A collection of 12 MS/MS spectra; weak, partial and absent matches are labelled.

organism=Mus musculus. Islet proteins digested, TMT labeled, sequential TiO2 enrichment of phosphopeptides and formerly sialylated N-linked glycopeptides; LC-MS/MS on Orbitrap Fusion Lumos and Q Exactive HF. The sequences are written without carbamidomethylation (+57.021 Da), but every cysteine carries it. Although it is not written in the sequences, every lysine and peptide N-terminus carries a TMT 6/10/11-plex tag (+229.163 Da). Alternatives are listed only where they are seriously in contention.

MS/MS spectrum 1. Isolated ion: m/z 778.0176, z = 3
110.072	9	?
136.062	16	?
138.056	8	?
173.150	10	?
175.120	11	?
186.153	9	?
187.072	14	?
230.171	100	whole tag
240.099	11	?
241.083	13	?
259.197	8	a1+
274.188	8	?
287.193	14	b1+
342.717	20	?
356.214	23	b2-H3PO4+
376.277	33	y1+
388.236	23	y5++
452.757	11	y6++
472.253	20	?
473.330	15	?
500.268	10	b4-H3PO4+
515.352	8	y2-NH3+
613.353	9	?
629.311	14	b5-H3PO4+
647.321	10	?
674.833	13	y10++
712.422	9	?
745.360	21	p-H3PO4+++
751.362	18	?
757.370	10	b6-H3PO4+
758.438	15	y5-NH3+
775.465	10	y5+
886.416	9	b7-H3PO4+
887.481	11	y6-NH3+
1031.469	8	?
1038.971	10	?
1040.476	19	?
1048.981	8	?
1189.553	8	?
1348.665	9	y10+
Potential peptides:
- GS(ph)GSEQEGEEEEGGERK (prob. 0.65)
- GSGS(ph)EQEGEEEEGGERK (prob. 0.35)
The fragments leave the site open.

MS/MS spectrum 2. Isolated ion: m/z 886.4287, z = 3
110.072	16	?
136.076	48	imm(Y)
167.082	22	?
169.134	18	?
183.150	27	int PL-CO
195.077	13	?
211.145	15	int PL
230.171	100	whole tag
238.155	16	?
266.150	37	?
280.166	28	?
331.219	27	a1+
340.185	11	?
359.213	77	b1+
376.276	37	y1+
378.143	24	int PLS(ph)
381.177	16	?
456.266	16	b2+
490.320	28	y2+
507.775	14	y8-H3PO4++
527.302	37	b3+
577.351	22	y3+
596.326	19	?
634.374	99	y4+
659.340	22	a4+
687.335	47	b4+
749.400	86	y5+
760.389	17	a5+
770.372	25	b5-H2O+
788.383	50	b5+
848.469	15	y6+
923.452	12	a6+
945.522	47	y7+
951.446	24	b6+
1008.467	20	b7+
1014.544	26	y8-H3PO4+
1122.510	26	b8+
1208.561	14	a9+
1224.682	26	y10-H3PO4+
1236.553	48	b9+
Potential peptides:
- EPACTYGNNVPLS(ph)PVDGSNK (prob. 0.99)
Residues the ladder does not order: V10-S13

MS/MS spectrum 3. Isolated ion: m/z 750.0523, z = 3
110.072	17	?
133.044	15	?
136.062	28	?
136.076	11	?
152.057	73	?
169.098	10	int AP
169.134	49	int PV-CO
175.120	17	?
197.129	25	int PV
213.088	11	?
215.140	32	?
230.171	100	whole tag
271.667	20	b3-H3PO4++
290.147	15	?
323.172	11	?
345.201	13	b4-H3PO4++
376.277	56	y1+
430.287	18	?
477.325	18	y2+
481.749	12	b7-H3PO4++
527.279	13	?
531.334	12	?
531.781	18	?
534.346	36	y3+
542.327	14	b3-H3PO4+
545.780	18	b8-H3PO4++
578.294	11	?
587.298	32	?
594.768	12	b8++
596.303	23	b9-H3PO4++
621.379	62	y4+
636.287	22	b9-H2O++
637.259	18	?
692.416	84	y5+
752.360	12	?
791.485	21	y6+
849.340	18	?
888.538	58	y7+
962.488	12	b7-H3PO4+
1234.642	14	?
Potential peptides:
- RSS(ph)FSEGQTAPVASGTK (prob. 0.65)
- RS(ph)SFSEGQTAPVASGTK (prob. 0.35)
The fragments leave the site open.

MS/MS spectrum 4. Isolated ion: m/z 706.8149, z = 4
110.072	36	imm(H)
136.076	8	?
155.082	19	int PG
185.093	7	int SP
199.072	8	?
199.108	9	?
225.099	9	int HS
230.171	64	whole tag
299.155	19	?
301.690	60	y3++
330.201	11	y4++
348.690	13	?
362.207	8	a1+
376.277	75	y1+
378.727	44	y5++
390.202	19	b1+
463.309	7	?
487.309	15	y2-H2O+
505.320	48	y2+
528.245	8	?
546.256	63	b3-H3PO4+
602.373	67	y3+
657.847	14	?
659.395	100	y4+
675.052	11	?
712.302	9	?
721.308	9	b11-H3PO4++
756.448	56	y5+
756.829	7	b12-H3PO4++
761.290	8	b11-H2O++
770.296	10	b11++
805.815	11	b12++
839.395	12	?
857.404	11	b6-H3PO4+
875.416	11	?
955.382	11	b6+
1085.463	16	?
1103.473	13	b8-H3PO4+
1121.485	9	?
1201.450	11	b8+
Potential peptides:
- CSS(ph)PVDMDHSNAEGGQSPGPEK (prob. 0.85)
- CS(ph)SPVDMDHSNAEGGQSPGPEK (prob. 0.15)
The fragments leave the site open.
Residues the ladder does not order: S2-D6, M7-D8, H9-N11, E13-S17

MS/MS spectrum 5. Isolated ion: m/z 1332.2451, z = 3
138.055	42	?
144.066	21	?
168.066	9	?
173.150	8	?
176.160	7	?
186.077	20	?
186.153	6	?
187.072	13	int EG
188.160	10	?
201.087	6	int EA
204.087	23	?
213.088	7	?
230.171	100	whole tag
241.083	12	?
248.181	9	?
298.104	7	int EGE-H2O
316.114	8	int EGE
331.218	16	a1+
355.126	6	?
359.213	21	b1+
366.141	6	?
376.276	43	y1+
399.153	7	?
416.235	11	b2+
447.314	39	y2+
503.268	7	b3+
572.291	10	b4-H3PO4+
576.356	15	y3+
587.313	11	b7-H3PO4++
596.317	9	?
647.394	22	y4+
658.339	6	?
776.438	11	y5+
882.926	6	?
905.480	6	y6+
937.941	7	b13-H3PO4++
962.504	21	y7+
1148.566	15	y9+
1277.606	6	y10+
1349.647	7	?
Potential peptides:
- EGSS(ph)EKDEGEQEEEEGETEAEGEGEEAEAK (prob. 0.85)
- EGS(ph)SEKDEGEQEEEEGETEAEGEGEEAEAK (prob. 0.05)
The fragments leave the site open.
Residues the ladder does not order: S4-A20, G22-E23

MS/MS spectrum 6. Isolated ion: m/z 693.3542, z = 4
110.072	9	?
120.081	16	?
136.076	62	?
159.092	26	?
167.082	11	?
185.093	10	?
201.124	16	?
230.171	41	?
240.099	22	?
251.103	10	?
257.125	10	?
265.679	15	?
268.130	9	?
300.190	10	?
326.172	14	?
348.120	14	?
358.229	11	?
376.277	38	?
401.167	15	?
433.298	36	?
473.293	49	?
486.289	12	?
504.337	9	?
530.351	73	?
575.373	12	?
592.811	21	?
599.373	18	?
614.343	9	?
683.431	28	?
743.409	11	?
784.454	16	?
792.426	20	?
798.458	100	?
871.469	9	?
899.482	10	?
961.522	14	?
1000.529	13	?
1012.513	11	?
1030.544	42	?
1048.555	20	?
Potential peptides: not identified

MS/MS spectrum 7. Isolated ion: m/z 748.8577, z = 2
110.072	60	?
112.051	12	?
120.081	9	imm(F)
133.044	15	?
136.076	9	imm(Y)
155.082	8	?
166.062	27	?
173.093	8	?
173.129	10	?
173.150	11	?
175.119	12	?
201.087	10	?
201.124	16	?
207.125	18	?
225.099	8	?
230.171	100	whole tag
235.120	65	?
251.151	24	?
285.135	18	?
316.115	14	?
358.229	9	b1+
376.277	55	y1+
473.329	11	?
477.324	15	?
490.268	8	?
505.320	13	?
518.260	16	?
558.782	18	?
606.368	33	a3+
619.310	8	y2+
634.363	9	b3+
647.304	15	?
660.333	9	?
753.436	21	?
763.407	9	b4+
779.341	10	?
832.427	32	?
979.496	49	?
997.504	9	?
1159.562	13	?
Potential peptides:
- QFEEDY(ph)K (prob. 0.99)
Residues the ladder does not order: F2-E3

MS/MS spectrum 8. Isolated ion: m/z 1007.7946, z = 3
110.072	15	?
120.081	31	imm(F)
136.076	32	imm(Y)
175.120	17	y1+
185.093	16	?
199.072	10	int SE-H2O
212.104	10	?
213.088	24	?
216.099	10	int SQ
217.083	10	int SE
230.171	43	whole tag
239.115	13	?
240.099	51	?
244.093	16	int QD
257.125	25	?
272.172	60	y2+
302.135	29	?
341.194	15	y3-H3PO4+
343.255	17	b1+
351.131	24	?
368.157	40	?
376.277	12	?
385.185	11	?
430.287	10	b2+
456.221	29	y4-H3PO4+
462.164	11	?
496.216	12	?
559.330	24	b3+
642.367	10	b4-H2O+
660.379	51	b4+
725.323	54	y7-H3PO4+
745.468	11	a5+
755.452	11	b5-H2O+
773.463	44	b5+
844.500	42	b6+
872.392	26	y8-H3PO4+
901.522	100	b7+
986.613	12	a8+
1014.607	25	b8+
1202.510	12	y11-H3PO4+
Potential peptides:
- ISETLAGIYDDNSLSQDFPGDDS(ph)PR (prob. 0.99)
Residues the ladder does not order: Y9-S23

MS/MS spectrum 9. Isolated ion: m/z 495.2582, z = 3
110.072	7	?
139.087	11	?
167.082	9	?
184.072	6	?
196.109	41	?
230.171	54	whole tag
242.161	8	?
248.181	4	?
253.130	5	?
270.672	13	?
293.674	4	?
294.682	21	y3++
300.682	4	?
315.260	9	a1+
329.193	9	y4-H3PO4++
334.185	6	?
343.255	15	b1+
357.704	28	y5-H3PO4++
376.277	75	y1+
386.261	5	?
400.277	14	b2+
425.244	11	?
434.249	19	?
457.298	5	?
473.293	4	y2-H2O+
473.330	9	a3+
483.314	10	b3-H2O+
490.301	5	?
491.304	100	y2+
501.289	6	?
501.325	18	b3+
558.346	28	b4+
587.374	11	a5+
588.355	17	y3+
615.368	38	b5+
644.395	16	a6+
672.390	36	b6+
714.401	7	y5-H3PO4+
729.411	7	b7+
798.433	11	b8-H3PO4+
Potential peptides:
- LGTGGGGS(ph)PDK (prob. 0.99)
Residues the ladder does not order: none

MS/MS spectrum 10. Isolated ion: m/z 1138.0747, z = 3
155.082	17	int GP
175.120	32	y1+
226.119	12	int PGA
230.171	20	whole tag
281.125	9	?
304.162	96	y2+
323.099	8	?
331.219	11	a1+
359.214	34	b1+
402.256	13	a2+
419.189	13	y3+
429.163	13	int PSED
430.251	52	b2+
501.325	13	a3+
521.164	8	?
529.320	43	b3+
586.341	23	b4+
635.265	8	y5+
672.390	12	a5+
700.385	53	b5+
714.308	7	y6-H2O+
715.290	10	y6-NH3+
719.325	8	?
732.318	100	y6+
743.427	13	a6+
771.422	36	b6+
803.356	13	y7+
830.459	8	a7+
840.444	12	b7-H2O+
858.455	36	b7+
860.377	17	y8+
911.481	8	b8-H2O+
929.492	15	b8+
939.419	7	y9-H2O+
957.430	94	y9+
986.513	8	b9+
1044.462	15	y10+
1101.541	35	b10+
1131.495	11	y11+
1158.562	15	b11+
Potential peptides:
- EAVGNASAGDGPGGS(ph)S(ph)S(ph)DS(ph)ESSPGAPSEDER (prob. 0.40)
- EAVGNASAGDGPGGS(ph)SS(ph)DS(ph)ES(ph)SPGAPSEDER (prob. 0.10)
- EAVGNASAGDGPGGSS(ph)S(ph)DS(ph)ES(ph)SPGAPSEDER (prob. 0.10)
- EAVGNASAGDGPGGS(ph)S(ph)SDS(ph)ES(ph)SPGAPSEDER (prob. 0.10)
The fragments leave the site open.

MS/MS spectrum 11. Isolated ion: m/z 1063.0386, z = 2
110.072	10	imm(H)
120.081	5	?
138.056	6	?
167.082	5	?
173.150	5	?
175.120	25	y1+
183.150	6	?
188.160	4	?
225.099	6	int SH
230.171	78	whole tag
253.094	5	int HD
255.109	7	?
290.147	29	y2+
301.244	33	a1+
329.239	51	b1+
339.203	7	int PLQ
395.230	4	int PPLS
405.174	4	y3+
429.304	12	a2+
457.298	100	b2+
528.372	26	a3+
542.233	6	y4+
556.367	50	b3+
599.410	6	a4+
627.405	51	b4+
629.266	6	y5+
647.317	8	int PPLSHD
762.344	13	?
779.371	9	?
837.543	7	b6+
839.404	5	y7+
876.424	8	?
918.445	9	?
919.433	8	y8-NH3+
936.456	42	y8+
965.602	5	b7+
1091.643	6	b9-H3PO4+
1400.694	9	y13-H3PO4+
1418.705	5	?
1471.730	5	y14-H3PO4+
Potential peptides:
- VQVAPLQGS(ph)PPLSHDDR (prob. 0.99)
Residues the ladder does not order: P5-L6, G8-S9, P11-L12

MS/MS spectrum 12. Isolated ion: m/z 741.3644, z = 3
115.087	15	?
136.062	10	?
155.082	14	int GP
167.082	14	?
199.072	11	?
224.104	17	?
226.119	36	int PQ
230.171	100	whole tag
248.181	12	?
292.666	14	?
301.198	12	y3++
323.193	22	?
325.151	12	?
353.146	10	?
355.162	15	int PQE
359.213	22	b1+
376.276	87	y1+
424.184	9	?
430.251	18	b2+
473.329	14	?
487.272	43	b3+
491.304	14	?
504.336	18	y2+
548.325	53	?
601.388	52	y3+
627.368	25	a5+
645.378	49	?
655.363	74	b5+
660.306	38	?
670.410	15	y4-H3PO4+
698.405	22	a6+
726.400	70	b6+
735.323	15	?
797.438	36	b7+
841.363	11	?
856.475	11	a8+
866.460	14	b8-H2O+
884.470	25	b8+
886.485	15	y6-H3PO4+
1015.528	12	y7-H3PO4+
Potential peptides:
- EAGPAAASPQESES(ph)PQK (prob. 0.95)
Residues the ladder does not order: P4-A5, P9-S14